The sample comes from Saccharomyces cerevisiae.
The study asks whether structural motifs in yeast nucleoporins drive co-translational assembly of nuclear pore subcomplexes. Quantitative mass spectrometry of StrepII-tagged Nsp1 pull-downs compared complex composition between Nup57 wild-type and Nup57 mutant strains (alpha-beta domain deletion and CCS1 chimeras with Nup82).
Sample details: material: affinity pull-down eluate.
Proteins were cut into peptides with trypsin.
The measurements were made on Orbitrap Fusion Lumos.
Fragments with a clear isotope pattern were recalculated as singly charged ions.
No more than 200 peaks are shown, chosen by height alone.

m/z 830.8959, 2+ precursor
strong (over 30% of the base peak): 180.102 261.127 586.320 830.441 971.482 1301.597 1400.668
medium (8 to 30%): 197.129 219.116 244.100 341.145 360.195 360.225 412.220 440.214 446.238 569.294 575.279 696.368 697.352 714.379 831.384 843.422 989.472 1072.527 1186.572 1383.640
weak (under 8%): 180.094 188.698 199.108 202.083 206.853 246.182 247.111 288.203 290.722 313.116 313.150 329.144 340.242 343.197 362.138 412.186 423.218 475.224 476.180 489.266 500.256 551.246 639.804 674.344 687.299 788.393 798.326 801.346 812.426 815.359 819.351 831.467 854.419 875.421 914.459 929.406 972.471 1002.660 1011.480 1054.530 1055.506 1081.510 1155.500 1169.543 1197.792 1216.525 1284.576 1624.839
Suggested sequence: IM[Oxidation]VDNTGAEQPENVK, probability 0.99
Calculated monoisotopic mass: 1659.7774 Da
Intensity explained: 58%
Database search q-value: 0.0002
Source protein: Importin subunit beta-1 (KAP95, Q06142)
Taxon: Saccharomyces cerevisiae
Precursor neutral mass: 1659.777 Da
Fragment assignments:
- 586.320: y5
- 1400.668: y13
- 261.127: b2
- 971.482: y9
- 1301.597: y12
- 1072.527: y10
- 697.352: y6-NH3
- 341.145: internal PEN
- 843.422: y7
- 360.225: y3
- 197.129: b2-CH4SO
- 1186.572: y11
- 440.214: internal PENV
- 219.116: internal M[Oxidation]V-CO
- 360.195: b3
- 1383.640: y13-NH3
- 714.379: y6
- 696.368: y6-H2O
- 569.294: y5-NH3
- 914.459: y8
- 1284.576: y12-NH3
- 1169.543: y11-NH3
- 362.138: internal M[Oxidation]VD
- 343.197: y3-NH3
- 1155.500: b11-NH3
- 1011.480: b10-CH4SO
- 801.346: b8-NH3
- 489.266: y4
- 475.224: b4
- 247.111: internal M[Oxidation]V
- 929.406: b9-H2O
- 476.180: internal M[Oxidation]VDN
- 246.182: y2
- 1055.506: y10-NH3
- 329.144: internal VDN